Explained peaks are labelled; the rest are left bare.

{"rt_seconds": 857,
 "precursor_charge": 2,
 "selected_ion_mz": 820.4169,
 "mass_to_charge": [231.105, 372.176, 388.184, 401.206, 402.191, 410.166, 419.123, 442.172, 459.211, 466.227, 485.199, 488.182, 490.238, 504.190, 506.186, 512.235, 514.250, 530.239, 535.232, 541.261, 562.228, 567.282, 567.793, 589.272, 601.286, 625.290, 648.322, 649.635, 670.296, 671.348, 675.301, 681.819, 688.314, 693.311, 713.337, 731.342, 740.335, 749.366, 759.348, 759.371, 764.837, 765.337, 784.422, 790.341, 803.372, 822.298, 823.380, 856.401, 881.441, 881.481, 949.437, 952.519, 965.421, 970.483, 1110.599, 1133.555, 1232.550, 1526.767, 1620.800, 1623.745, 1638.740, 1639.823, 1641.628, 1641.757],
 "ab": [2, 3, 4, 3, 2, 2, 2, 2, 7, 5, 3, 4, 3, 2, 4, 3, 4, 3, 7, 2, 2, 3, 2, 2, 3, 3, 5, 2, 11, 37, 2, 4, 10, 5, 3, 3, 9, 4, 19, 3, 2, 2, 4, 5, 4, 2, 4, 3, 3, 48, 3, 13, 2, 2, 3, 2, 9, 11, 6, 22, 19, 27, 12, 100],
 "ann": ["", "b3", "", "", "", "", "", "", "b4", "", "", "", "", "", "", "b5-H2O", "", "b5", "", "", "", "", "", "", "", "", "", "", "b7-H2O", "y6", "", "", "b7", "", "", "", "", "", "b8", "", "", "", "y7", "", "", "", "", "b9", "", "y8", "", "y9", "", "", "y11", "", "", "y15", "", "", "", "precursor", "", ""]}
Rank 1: LEESASAAPIPNDIGR (prob. 0.99)
PTMs: none
Calculated monoisotopic mass: 1638.8213 Da
Precursor error: -1.3 ppm
Explained intensity: 39%
Backbone bonds with an ion: 8 of 15
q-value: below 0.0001
Protein match: Protein HIR2 (HIR2, P32480)
Residues: 396-411
Neutral mass: 1638.819 Da

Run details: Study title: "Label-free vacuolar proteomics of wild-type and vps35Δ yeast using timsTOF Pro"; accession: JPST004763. Sampled organism(s): Saccharomyces cerevisiae. The sample: strain: BY4741; material: isolated vacuoles; genotype: vps35 deletion; time: stationary phase. The peptides come from proteins digested with trypsin. Tandem mass spectra were obtained on timsTOF Pro.